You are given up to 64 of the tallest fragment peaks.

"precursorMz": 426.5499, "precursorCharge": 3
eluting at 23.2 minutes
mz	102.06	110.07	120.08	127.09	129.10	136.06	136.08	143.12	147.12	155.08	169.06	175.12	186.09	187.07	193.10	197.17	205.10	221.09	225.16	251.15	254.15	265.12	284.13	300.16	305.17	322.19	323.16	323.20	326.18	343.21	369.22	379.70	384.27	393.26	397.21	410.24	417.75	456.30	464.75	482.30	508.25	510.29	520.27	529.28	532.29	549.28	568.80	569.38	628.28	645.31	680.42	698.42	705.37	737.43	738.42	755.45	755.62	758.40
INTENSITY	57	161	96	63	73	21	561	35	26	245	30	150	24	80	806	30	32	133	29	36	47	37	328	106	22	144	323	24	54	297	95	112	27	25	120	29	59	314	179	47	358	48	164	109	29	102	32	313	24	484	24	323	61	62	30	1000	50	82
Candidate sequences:
1. GYEGLIHGEFR (prob. 99%)
Theoretical neutral mass: 1276.6200 Da; Explained intensity: 50%; Backbone bonds with an ion: 7 of 10; From protein: ATP-dependent 6-phosphofructokinase (pfkA, A0A8S0Y2V6); Location: 44-54; Order not fixed by the main ion series: G1-Y2, G4-L5, G8-E9
Interpreted peaks: {"193.10": "a2", "136.08": "imm(Y)", "645.31": "y5", "508.25": "y4", "323.16": "y5(2+)", "464.75": "y8(2+)", "520.27": "y9-H2O(2+)", "110.07": "imm(H)", "175.12": "y1", "322.19": "y2", "221.09": "b2", "379.70": "y6(2+)", "529.28": "y9(2+)", "300.16": "internal EGL", "120.08": "imm(F)", "758.40": "y6", "187.07": "internal EG", "102.06": "imm(E)", "251.15": "internal IH", "169.06": "internal EG-H2O", "305.17": "y2-NH3"}

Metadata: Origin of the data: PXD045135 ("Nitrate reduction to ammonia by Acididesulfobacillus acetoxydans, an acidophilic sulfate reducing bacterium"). The sample derives from Acididesulfobacillus acetoxydans. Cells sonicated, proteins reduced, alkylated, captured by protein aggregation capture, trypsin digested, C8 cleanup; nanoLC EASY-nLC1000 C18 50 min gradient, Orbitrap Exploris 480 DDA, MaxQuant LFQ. The sample was digested using trypsin. The measurements used Orbitrap Exploris 480 as the mass spectrometer and HCD for fragmentation.